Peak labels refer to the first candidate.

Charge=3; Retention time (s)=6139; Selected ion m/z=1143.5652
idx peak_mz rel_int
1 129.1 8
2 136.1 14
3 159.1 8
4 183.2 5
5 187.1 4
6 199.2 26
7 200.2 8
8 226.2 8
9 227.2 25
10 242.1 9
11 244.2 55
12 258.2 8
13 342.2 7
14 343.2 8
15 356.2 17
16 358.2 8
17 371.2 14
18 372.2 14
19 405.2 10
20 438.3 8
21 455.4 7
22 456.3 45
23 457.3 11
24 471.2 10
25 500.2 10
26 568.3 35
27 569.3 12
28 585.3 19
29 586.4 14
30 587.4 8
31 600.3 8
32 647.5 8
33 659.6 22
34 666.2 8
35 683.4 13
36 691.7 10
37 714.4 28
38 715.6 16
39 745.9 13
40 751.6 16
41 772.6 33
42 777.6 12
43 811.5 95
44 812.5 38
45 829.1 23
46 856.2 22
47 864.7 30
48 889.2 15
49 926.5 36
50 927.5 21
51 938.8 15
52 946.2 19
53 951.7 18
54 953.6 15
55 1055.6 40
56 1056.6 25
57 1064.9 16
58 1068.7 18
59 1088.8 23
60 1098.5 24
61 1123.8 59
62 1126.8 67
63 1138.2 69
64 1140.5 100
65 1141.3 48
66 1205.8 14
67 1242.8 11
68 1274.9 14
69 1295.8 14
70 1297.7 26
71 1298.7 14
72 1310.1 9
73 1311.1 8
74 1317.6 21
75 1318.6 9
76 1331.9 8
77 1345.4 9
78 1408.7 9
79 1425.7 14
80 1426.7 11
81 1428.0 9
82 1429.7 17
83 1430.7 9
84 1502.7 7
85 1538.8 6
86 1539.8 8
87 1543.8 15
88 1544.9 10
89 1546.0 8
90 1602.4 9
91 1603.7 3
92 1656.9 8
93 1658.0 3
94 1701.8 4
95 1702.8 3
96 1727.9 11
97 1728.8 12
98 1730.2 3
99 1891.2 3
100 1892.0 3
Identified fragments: y7 (811.5) | y2 (244.2) | y4 or b5 (456.3) | y9 (1055.6) | y7 13C (812.5) | y8 (926.5) | y5-17 (568.3) | b14^2+ (772.6) | b16^2+ (864.7) | y6 (714.4) | a2 (199.2) | y11 (1297.7) | b2 or y2-17 (227.2) | y9 13C (1056.6) | b15^2+ (829.1) | y8 13C (927.5) | b17^2+ (946.2) | y5 (585.3) | y6 13C (715.6) | b14 (1543.8) | y11 13C (1298.7) | y12 (1425.7) | Y immonium (136.1) | y5-17 13C (569.3) | b16 13C (1728.8) | b12 (1242.8) | y12 13C (1426.7) | b16 (1727.9) | b14 13C (1544.9) | b23^2+ (1310.1) | y12-17 (1408.7) | b15 (1656.9) | y2-18 (226.2) | W immonium (159.1) | y1-18 (129.1) | y3-17 (342.2) | y13 (1538.8) | y14 (1701.8) | b17 13C (1892.0) | b15 13C (1658.0) | b17 (1891.2) | y14 13C (1702.8)
Top hit: LITGASDSELRVWDIAYLQEIEDPEEPDPK
How sure: high
Elemental formula: C152H234N36O54 | Calculated mass: 3427.6671 Da | Precursor mass error: +1.9 ppm | Backbone bonds with an ion: 13 of 29 | Measured neutral mass: 3427.674 Da

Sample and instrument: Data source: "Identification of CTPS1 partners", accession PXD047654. Sample: Homo sapiens. Conditions of this sample: strain: HEK293T; material: cells; extract: GFP-Trap immunoprecipitate, on-bead tryptic digest. Proteolysis: trypsin. The instrument in this experiment was Orbitrap Fusion; ions were fragmented by HCD. MS2 resolution: low (0.5 m/z tolerance).